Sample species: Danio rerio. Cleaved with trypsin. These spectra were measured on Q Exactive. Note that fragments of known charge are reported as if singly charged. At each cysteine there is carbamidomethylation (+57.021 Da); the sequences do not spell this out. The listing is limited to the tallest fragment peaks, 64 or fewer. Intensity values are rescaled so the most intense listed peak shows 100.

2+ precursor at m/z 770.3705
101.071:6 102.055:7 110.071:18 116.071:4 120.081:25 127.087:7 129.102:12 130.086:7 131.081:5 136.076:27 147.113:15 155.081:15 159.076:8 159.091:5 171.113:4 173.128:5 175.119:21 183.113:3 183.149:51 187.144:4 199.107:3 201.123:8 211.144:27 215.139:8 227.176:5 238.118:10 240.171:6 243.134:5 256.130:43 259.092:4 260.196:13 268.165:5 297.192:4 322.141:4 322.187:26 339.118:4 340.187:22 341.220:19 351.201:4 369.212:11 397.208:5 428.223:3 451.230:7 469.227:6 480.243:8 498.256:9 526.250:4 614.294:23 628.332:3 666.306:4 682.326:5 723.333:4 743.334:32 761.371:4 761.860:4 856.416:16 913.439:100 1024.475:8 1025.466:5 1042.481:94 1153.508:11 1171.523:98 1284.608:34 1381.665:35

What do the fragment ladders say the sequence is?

Precursor record: m/z 770.3705 | charge 2+ | neutral mass 1538.726 Da.

Starting from water plus a proton (19.018), the y series reads from the C-terminus:
y1 175.119: +156.101 = R
y2 322.187: +147.068 = F
y3 451.230: +129.043 = E
y4 614.294: +163.064 = Y
y5 743.334: +129.040 = E
y6 856.416: +113.082 = L/I
y7 913.439: +57.023 = G
y8 1042.481: +129.042 = E
y9 1171.523: +129.042 = E
y10 1284.608: +113.085 = L/I
y11 1381.665: +97.057 = P
From the last y ion up to MH+: 158.07 = a gap, perhaps A + S, or G + T

With a proton (1.007) as the starting point, the b ladder from the N-terminus reads:
b2 159.076: +158.069 = a gap, perhaps A + S, or G + T
b3 256.130: +97.054 = P
b4 369.212: +113.082 = L/I
b5 498.256: +129.044 = E

So far the sequence reads [158.069]PLEEGLEYEFR, with masses in place of the unread parts. I and L are not distinguished.

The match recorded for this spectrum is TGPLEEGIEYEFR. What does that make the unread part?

TG accounts for the 158.069 gap (calc. 158.069).
Calculated mass 1538.725 Da; observed 1538.726 Da.

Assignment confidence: 99%
Fragment matches: 102.055 immonium E, 120.081 immonium F, 127.087 int(GP-CO), 131.081 a2, 136.076 immonium Y, 155.081 int(GP), 159.076 b2, 171.113 int(GI), 175.119 y1, 183.149 int(PL-CO), 211.144 int(PL), 215.139 int(LE-CO), 238.118 b3-H2O, 243.134 int(LE), 256.130 b3, 259.092 int(EE), 268.165 int(GPL), 322.187 y2, 340.187 int(PLE), 341.220 a4, 351.201 b4-H2O, 369.212 b4, 397.208 int(GPLE), 451.230 y3, 469.227 int(PLEE), 480.243 b5-H2O, 498.256 b5, 526.250 int(PLEEG), 614.294 y4, 666.306 b7-H2O, 682.326 y11-H2O²⁺, 743.334 y5, 761.371 p-H2O²⁺, 761.860 p-NH3²⁺, 856.416 y6, 913.439 y7, 1024.475 y8-H2O, 1025.466 y8-NH3, 1042.481 y8, 1153.508 y9-H2O, 1171.523 y9, 1284.608 y10, 1381.665 y11